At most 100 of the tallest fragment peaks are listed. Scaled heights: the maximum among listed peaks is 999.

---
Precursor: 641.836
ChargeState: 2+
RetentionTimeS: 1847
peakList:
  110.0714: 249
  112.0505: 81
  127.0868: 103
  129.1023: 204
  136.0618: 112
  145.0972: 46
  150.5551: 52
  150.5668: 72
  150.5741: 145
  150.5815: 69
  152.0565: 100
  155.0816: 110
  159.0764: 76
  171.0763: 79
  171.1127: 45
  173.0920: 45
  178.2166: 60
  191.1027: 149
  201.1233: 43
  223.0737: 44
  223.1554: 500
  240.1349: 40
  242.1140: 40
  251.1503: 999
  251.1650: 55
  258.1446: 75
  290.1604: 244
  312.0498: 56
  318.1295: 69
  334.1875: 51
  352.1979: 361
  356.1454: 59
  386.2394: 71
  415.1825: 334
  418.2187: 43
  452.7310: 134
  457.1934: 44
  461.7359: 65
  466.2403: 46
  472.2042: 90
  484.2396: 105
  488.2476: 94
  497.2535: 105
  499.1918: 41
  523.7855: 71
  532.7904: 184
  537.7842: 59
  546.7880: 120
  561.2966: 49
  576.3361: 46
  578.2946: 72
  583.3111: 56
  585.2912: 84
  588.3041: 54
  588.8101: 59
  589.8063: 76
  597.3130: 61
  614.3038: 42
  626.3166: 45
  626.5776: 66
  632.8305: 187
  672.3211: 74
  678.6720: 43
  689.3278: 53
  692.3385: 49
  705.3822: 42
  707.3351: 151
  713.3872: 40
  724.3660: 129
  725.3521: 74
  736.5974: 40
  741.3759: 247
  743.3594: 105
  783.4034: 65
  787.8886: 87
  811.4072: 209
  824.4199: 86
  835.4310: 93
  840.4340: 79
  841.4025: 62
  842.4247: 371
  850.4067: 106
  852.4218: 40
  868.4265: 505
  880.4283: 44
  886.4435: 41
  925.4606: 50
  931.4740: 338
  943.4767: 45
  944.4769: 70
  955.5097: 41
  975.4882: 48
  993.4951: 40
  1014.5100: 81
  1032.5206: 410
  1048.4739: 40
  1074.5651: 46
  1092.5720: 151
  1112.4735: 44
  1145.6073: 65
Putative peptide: HLTPEEKSAVTA 99%
Mods: none
Monoisotopic mass: 1281.6565 Da
Share of listed intensity explained: 50%
Source protein: Hemoglobin subunit beta (HBB, P68871)
Protein positions: 3-14
Protein's organism: Homo sapiens
Order taken from the database: P4-E5
Ions assigned: y2 at 191.1027 | y6 at 576.3361 | y7 at 705.3822 | y9 at 931.4740 | y9^2+ at 466.2403 | y10 at 1032.5206 | y11 at 1145.6073 | b2 at 251.1503 | b3 at 352.1979 | b5 at 578.2946 | b6 at 707.3351 | b7 at 835.4310 | b7^2+ at 418.2187 | b8^2+ at 461.7359 | b9 at 993.4951 | b9^2+ at 497.2535 | b10 at 1092.5720 | b10^2+ at 546.7880 | b11^2+ at 597.3130 | y2-18 at 173.0920 | y10-18 at 1014.5100 | b3-18 at 334.1875 | b6-18 at 689.3278 | b8-18^2+ at 452.7310 | b9-18 at 975.4882 | b9-18^2+ at 488.2476 | b10-18 at 1074.5651 | b10-18^2+ at 537.7842 | b11-18^2+ at 588.3041 | a2 at 223.1554 | precursor-18^2+ at 632.8305 | int. SA at 159.0764 | int. AV at 171.1127 | int. VT at 201.1233 | int. EK-18 at 240.1349 | int. EK at 258.1446 | int. PEE at 356.1454 | int. KSAV at 386.2394 | int. TPEE at 457.1934 | int. PEEK at 484.2396 | immonium H at 110.0714 | b11-18^2+ isotope at 588.8101

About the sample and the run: The specimen is from Homo sapiens. Experimental condition: extract: HLA-I bound peptides (immunoprecipitation). The peptides under study were measured in the absence of a protease digestion step. Instrument = Orbitrap Fusion Lumos; fragmentation = HCD.